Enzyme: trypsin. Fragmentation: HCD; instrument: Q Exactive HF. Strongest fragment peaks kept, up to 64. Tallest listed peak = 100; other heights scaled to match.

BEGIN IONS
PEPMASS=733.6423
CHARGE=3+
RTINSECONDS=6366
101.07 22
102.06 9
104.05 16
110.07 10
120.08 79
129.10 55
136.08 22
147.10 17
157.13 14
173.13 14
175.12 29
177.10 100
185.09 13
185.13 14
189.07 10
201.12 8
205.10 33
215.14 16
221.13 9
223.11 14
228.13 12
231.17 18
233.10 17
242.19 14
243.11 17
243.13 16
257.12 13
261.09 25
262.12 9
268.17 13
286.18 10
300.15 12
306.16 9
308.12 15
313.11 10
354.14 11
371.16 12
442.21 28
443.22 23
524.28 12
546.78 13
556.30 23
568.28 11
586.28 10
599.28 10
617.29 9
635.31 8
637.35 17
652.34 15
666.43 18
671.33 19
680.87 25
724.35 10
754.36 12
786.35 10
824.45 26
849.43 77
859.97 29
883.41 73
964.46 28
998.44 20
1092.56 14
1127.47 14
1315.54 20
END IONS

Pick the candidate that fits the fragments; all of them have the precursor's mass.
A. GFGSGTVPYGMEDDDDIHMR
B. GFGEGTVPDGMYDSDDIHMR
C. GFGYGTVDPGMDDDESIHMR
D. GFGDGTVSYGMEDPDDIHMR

The answer is D.

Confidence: 99%
Identified fragments:
  102.06 imm E
  104.05 imm M
  110.07 imm H
  120.08 imm F
  136.08 imm Y
  173.13 internal-TV-CO
  175.12 y1
  177.10 a2
  189.07 internal-GM
  201.12 internal-TV
  205.10 b2
  233.10 internal-ME-CO
  261.09 internal-ME
  262.12 b3
  306.16 y2
  308.12 internal-SYG
  442.21 y7²⁺
  443.22 y3
  556.30 y4
  671.33 y5
  786.35 y6
  883.41 y7
  998.44 y8
  1127.47 y9
  1315.54 y11